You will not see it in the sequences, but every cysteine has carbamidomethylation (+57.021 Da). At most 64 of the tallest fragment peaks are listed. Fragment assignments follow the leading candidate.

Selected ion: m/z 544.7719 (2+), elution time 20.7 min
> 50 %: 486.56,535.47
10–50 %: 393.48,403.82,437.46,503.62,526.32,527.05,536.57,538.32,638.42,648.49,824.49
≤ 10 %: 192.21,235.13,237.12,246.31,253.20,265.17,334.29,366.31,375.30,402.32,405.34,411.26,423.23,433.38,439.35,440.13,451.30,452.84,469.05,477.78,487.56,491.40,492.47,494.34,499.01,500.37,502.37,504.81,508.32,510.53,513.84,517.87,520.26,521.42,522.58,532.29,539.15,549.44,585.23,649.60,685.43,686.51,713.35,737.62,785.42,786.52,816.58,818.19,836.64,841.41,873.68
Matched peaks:
m/z 253.20: y2
m/z 366.31: y3
m/z 494.34: y4
m/z 638.42: y6
m/z 824.49: y8
m/z 265.17: b2
m/z 451.30: b4
m/z 538.32: b5
m/z 403.82: y8-H2O 2+
m/z 334.29: b3-H2O
m/z 520.26: b5-H2O
m/z 237.12: a2
m/z 423.23: a4
m/z 535.47: precursor-H2O 2+
m/z 539.15: b5 isotope
Proposed peptide: YTSVSGQIPH
Match confidence: 99%
Modified residues: none; Formula: C48H73N13O16; Monoisotopic mass: 1087.5298 Da; Precursor mass error: -0.5 ppm; Explained intensity: 41%; Backbone bonds with an ion: 6 of 9; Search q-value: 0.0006; Measured neutral mass: 1087.529 Da; Cleavage: one end was not made by the enzyme

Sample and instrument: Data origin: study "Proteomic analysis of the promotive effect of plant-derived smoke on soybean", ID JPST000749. Recorded for this sample: organism: Glycine max (soybean). The proteins were cleaved with trypsin. Measured on LTQ Orbitrap. Fragment masses are of low resolution, good to about 0.5 m/z.